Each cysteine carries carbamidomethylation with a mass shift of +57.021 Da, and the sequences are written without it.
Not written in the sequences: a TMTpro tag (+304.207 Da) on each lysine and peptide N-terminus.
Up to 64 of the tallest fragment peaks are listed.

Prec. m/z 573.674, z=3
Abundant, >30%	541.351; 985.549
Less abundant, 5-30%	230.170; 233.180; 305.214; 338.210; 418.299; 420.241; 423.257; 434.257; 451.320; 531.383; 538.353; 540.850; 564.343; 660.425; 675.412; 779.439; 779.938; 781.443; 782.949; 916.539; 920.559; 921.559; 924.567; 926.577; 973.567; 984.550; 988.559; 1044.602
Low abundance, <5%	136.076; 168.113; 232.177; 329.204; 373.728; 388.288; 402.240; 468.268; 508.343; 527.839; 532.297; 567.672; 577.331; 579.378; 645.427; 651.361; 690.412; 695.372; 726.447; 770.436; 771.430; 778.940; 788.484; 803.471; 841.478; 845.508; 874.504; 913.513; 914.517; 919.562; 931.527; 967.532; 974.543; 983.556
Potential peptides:
- LIEQGAGAHSK (confidence 0.99)
Elemental formula: C63[13C]14H129N17[15N]4O22
Matched intensity: 28%
Bonds covered: 10 of 10
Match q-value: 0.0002
Source protein: Hamartin (Tsc1, Q9EP53)
Location: 649-659
Organism: Mus musculus
Peak annotations:
538.353	y2
451.320	y1
1044.602	b8
675.412	y3
338.210	y3²⁺
660.425	b3
973.567	b7
418.299	b1
531.383	b2
916.539	b6
305.214	tag ion
845.508	b5
567.672	parent-H2O³⁺
931.527	y7
803.471	y5
788.484	b4
329.204	y3-H2O²⁺
402.240	y5²⁺
651.361	y10²⁺
913.513	y7-H2O
373.728	y4²⁺
874.504	y6

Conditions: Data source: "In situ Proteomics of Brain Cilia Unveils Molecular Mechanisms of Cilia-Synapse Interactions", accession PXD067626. Source species: Mus musculus. Digestion enzyme: trypsin. Fragmentation was done with HCD.